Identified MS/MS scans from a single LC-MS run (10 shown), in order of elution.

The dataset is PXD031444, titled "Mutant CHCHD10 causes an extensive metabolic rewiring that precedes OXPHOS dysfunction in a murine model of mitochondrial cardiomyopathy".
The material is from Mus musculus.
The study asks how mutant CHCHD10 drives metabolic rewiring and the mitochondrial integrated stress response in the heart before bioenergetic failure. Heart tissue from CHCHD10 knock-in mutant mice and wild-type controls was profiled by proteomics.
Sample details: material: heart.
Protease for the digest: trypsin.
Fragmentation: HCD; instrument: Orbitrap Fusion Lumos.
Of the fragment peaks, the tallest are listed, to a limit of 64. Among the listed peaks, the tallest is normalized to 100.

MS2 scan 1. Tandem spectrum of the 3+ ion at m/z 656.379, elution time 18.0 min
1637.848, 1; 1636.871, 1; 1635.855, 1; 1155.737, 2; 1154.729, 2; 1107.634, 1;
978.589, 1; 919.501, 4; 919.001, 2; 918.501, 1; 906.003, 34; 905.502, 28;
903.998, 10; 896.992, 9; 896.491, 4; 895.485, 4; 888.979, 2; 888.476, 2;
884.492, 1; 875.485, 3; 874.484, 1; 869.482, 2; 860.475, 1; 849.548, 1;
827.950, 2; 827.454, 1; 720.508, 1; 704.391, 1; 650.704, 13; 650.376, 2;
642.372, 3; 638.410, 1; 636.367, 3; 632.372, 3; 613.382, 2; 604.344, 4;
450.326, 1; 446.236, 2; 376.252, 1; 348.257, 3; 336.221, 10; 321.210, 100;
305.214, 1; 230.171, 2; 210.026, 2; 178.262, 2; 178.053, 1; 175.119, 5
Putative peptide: [TMTpro]-AAQEREEELK[TMTpro]R (0.99)
Modifications: a TMTpro tag on the N-terminus and a TMTpro tag on K10
Ion assignments: [(175.119, "y1"), (305.214, "intact tag"), (348.257, "a1"), (376.252, "b1"), (632.372, "y7^2+"), (650.376, "p-H2O^3+"), (650.704, "p-NH3^3+"), (704.391, "b4"), (720.508, "y3"), (849.548, "y4"), (978.589, "y5"), (1107.634, "y6")]

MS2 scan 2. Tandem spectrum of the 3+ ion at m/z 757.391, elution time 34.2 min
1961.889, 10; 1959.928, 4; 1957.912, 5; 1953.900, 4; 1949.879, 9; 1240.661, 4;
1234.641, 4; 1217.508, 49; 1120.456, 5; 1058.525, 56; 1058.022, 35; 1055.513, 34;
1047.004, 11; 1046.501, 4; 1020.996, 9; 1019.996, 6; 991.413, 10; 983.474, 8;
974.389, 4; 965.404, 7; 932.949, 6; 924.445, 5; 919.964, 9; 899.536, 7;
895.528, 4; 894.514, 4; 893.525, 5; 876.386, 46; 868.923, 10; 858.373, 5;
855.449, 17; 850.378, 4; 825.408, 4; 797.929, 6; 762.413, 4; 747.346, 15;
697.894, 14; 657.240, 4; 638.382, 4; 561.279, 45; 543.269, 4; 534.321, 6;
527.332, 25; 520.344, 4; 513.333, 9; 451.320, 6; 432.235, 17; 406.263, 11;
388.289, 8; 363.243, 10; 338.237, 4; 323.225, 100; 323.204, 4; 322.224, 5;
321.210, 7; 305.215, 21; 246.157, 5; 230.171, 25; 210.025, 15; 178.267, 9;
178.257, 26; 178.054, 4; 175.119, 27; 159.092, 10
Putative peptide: [TMTpro]-TQSK[TMTpro]PEDEADEWAR (0.99)
Modifications: a TMTpro tag on the N-terminus and a TMTpro tag on K4
Ion assignments: [(159.092, "Imm-W"), (175.119, "y1"), (246.157, "y2"), (305.215, "intact tag"), (406.263, "b1"), (432.235, "y3"), (520.344, "int(SK[TMTpro])"), (527.332, "b4^2+"), (534.321, "b2"), (543.269, "y4-H2O"), (561.279, "y4"), (657.240, "int(PEDEAD)"), (697.894, "b7^2+"), (747.346, "y6"), (762.413, "b8^2+"), (797.929, "b9^2+"), (825.408, "y11^2+"), (855.449, "b10^2+"), (858.373, "y7-H2O"), (868.923, "y12^2+"), (876.386, "y7"), (919.964, "b11^2+"), (924.445, "y13-NH3^2+"), (932.949, "y13^2+"), (974.389, "y8-NH3"), (991.413, "y8"), (1120.456, "y9"), (1217.508, "y10")]

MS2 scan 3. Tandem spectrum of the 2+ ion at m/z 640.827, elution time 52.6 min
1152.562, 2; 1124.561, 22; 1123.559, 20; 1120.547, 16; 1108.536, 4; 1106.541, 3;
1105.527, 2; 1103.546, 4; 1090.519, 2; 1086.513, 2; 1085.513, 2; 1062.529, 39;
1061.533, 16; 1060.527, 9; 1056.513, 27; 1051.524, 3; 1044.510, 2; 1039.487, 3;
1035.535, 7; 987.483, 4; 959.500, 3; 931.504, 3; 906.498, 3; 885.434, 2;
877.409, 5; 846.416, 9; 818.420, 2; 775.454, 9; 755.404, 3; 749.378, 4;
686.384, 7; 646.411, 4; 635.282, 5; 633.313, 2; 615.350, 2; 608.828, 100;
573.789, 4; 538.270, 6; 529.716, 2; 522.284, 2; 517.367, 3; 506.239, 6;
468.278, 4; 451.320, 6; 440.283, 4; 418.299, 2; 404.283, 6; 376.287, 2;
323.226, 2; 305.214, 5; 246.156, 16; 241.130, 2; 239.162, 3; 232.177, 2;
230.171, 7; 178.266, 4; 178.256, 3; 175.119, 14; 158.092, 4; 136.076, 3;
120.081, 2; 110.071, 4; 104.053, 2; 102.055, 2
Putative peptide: [TMTpro]-YFAC[Carbamidomethyl]LM[Oxidation]R (0.90)
Modifications: a TMTpro tag on the N-terminus, carbamidomethylation on C4 and oxidation on M6
Ion assignments: [(104.053, "Imm-M"), (120.081, "Imm-F"), (136.076, "Imm-Y"), (158.092, "y1-NH3"), (175.119, "y1"), (305.214, "intact tag"), (440.283, "a1"), (468.278, "b1"), (608.828, "p-CH4SO^2+"), (615.350, "b2"), (686.384, "b3"), (749.378, "y6-CH4SO"), (818.420, "a4"), (846.416, "b4"), (931.504, "a5"), (959.500, "b5"), (1106.541, "b6")]
Probably mixed in: [TMTpro]-VLEEMEAR/2 at m/z 640.85, with y2 246.156, y4 506.239, b2 517.367, y5 635.282, b3 646.411, b4 775.454, y7 877.409, b5 906.498, b6 1035.535

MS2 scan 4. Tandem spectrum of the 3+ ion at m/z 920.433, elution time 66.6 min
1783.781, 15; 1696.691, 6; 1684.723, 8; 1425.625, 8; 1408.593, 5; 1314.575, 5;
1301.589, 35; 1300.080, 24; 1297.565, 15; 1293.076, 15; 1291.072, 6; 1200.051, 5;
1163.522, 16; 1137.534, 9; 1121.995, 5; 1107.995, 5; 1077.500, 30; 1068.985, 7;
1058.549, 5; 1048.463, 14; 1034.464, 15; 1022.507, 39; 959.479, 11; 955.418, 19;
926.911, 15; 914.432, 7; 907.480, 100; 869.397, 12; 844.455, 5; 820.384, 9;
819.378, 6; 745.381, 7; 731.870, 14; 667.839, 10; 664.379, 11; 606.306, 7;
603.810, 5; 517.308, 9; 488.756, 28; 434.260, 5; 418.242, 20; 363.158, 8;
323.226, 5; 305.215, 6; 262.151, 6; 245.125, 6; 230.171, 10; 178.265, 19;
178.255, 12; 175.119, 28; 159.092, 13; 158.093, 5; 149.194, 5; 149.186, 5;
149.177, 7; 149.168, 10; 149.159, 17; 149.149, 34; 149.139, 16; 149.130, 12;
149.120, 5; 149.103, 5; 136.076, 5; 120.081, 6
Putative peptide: [TMTpro]-EGDRVDVMQQC[Carbamidomethyl]DDGWFVGVSR (0.99)
Modifications: a TMTpro tag on the N-terminus and carbamidomethylation on C11
Ion assignments: [(120.081, "Imm-F"), (158.093, "y1-NH3"), (159.092, "Imm-W"), (175.119, "y1"), (245.125, "y2-NH3"), (262.151, "y2"), (305.215, "intact tag"), (418.242, "y4"), (434.260, "b1"), (488.756, "b6^2+"), (517.308, "y5"), (603.810, "b8^2+"), (606.306, "b3"), (664.379, "y6"), (667.839, "b9^2+"), (731.870, "b10^2+"), (745.381, "b4-NH3"), (844.455, "b5-NH3"), (869.397, "b12^2+"), (907.480, "y8"), (914.432, "p-H2O^3+"), (926.911, "b13^2+"), (955.418, "b14^2+"), (959.479, "b6-NH3"), (1022.507, "y9"), (1048.463, "b15^2+"), (1058.549, "b7-NH3"), (1068.985, "y18-NH3^2+"), (1077.500, "y18^2+"), (1121.995, "b16^2+"), (1137.534, "y10"), (1163.522, "y20^2+"), (1200.051, "b18^2+"), (1297.565, "y11"), (1408.593, "y12-NH3"), (1425.625, "y12"), (1684.723, "y14"), (1783.781, "y15")]

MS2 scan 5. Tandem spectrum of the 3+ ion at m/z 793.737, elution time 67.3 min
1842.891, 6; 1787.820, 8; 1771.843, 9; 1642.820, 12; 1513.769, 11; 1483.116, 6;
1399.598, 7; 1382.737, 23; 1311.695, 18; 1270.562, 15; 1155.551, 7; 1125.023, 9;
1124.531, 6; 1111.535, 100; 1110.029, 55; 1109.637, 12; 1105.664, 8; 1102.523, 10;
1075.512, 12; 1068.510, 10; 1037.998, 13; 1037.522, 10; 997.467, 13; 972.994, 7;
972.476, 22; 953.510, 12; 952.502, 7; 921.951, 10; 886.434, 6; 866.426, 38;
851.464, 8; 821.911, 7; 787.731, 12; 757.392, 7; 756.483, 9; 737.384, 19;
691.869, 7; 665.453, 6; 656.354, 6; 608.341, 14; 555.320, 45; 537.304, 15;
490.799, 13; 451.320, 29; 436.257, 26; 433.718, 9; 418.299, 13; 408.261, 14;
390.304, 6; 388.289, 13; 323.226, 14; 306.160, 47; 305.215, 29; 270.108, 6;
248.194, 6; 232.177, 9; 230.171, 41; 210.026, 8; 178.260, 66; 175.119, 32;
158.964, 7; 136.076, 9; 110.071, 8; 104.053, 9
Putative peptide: [TMTpro]-MTAEEMASDELK[TMTpro]EMR (0.99)
Modifications: a TMTpro tag on the N-terminus and a TMTpro tag on K12
Ion assignments: [(104.053, "Imm-M"), (175.119, "y1"), (305.215, "intact tag"), (306.160, "y2"), (408.261, "a1"), (436.257, "b1"), (490.799, "y5^2+"), (537.304, "b2"), (555.320, "y6^2+"), (608.341, "b3"), (656.354, "y8^2+"), (691.869, "y9^2+"), (737.384, "b4"), (757.392, "y10^2+"), (787.731, "p-H2O^3+"), (821.911, "y11^2+"), (866.426, "b5"), (886.434, "y12^2+"), (921.951, "y13^2+"), (972.476, "y14^2+"), (972.994, "b12^2+"), (997.467, "b6"), (1037.522, "b13^2+"), (1068.510, "b7"), (1109.637, "y6"), (1270.562, "b9"), (1311.695, "y8"), (1382.737, "y9"), (1399.598, "b10"), (1513.769, "y10"), (1642.820, "y11"), (1771.843, "y12"), (1842.891, "y13")]

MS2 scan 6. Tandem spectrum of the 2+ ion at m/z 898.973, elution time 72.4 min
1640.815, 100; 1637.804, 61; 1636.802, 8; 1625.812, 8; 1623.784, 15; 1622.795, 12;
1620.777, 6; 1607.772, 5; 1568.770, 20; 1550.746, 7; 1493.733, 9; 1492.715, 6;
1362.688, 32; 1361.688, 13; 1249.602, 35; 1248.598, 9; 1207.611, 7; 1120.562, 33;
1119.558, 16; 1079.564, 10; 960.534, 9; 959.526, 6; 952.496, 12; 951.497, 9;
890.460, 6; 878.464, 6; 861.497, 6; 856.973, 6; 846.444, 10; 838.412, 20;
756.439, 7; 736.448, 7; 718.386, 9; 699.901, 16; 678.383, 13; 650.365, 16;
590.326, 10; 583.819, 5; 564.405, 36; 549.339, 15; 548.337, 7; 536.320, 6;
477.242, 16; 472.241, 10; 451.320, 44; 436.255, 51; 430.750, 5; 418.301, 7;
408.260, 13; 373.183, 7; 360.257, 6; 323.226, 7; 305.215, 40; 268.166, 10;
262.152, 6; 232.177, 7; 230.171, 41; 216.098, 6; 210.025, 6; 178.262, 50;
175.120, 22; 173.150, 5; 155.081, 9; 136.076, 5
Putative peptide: [TMTpro]-MIEC[Carbamidomethyl]IQQLSQSR (0.99)
Modifications: a TMTpro tag on the N-terminus and carbamidomethylation on C4
Ion assignments: [(175.120, "y1"), (262.152, "y2"), (305.215, "intact tag"), (373.183, "y3-NH3"), (408.260, "a1"), (436.255, "b1"), (477.242, "y4"), (549.339, "b2"), (590.326, "y5"), (678.383, "b3"), (718.386, "y6"), (838.412, "b4"), (846.444, "y7"), (890.460, "p-NH3^2+"), (951.497, "b5"), (959.526, "y8"), (1079.564, "b6"), (1119.558, "y9"), (1207.611, "b7"), (1248.598, "y10"), (1361.688, "y11")]

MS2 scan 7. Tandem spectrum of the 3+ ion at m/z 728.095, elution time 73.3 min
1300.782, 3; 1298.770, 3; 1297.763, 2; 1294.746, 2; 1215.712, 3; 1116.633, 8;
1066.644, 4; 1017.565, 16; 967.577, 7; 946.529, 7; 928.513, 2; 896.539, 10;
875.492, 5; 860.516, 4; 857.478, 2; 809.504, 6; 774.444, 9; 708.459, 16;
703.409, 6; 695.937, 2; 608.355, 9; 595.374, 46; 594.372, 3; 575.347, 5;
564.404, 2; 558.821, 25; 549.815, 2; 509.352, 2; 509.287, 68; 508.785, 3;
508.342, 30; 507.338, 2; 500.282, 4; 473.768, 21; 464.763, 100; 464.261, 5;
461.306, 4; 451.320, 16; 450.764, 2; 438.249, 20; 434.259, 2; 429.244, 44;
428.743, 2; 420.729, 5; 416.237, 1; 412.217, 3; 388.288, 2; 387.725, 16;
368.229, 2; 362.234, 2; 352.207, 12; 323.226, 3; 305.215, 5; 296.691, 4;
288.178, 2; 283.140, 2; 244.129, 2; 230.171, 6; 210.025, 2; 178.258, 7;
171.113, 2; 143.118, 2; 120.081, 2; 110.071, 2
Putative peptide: [TMTpro]-GVNQATAAVVASTISGK[TMTpro] (0.99)
Modifications: a TMTpro tag on the N-terminus and a TMTpro tag on K17
Ion assignments: [(244.129, "int(ATA)"), (305.215, "intact tag"), (362.234, "b1"), (451.320, "y1"), (461.306, "b2"), (508.342, "y2"), (575.347, "b3"), (595.374, "y3"), (703.409, "b4"), (708.459, "y4"), (774.444, "b5"), (809.504, "y5"), (857.478, "b6-H2O"), (875.492, "b6"), (896.539, "y6"), (928.513, "b7-H2O"), (946.529, "b7"), (967.577, "y7"), (1017.565, "b8"), (1066.644, "y8"), (1116.633, "b9"), (1215.712, "b10")]

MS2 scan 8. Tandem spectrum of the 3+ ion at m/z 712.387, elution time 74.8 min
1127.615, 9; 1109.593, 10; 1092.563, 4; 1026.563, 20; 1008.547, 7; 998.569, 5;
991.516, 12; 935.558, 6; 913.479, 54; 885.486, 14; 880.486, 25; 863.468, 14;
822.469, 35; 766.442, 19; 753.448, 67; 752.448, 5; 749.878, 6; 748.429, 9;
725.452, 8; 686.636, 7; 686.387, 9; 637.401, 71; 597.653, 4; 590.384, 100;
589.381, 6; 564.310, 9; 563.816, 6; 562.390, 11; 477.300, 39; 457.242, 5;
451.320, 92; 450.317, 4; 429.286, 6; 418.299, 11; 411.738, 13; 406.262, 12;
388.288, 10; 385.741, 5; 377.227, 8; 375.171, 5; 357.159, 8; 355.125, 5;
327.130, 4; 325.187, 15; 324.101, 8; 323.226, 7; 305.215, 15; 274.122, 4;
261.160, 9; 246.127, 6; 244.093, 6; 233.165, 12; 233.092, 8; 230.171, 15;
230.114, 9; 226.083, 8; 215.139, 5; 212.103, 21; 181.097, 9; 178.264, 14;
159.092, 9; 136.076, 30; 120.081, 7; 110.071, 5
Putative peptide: [TMTpro]-TAIYC[Carbamidomethyl]LTQNEWK[TMTpro] (0.99)
Modifications: a TMTpro tag on the N-terminus, carbamidomethylation on C5 and a TMTpro tag on K12
Ion assignments: [(136.076, "Imm-Y"), (159.092, "Imm-W"), (212.103, "int(TQ-H2O)"), (215.139, "int(LT)"), (226.083, "int(NE-H2O)"), (230.114, "int(TQ)"), (244.093, "int(NE)"), (246.127, "int(C[Carbamidomethyl]L-CO)"), (274.122, "int(C[Carbamidomethyl]L)"), (305.215, "intact tag"), (324.101, "int(YC[Carbamidomethyl])"), (357.159, "int(C[Carbamidomethyl]LT-H2O)"), (375.171, "int(C[Carbamidomethyl]LT)"), (406.262, "b1"), (451.320, "y1"), (457.242, "int(LTQN)"), (477.300, "b2"), (562.390, "a3"), (590.384, "b3"), (637.401, "y2"), (725.452, "a4"), (748.429, "y3-H2O"), (753.448, "b4"), (766.442, "y3"), (863.468, "y4-NH3"), (880.486, "y4"), (885.486, "a5"), (913.479, "b5"), (991.516, "y5-NH3"), (998.569, "a6"), (1008.547, "y5"), (1026.563, "b6"), (1092.563, "y6-NH3"), (1109.593, "y6"), (1127.615, "b7")]

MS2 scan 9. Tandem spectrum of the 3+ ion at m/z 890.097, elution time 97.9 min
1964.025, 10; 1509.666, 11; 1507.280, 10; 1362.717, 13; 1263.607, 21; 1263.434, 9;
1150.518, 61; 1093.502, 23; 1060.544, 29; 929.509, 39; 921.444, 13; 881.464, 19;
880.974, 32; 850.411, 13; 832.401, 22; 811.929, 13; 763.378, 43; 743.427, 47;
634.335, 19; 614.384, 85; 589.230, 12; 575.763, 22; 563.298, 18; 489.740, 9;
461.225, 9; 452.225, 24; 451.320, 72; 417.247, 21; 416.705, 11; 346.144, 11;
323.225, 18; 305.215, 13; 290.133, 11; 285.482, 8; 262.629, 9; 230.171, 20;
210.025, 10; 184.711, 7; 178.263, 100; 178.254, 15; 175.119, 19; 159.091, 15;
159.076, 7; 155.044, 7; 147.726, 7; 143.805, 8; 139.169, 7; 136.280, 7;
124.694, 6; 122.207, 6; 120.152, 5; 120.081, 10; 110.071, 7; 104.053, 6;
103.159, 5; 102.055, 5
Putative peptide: [TMTpro]-EEAESAGDGLMDVMWEYK[TMTpro] (0.99)
Modifications: a TMTpro tag on the N-terminus and a TMTpro tag on K18
Ion assignments: [(102.055, "Imm-E"), (104.053, "Imm-M"), (159.076, "int(SA)"), (159.091, "Imm-W"), (305.215, "intact tag"), (346.144, "int(MDV)"), (451.320, "y1"), (563.298, "b2"), (614.384, "y2"), (634.335, "b3"), (743.427, "y3"), (763.378, "b4"), (832.401, "b5-H2O"), (850.411, "b5"), (921.444, "b6"), (929.509, "y4"), (1060.544, "y5"), (1093.502, "b8"), (1150.518, "b9"), (1263.607, "b10"), (1509.666, "b12")]

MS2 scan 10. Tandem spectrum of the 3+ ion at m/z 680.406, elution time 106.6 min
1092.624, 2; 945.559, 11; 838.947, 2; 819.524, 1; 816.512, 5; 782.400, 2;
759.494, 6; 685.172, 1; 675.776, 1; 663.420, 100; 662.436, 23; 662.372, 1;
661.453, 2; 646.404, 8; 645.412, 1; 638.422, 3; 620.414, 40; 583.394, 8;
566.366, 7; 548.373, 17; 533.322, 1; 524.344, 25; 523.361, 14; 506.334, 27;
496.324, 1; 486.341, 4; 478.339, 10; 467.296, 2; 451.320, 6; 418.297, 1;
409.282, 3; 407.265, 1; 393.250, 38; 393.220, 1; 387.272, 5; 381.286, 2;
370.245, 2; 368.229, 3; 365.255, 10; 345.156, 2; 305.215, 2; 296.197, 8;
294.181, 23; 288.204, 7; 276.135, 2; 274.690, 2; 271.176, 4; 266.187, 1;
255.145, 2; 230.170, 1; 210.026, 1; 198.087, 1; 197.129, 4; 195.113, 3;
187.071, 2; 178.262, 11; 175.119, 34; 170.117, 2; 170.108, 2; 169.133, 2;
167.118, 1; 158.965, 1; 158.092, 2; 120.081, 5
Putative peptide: [TMTpro]-IDLLGEFQSALPK[TMTpro] (0.90)
Modifications: a TMTpro tag on the N-terminus and a TMTpro tag on K13
Ion assignments: [(120.081, "Imm-F"), (274.690, "y2^2+"), (305.215, "intact tag"), (418.297, "b1"), (451.320, "y1"), (533.322, "b2"), (548.373, "y2"), (646.404, "b3"), (661.453, "y3"), (759.494, "b4"), (816.512, "b5"), (819.524, "y5"), (945.559, "b6"), (1092.624, "b7")]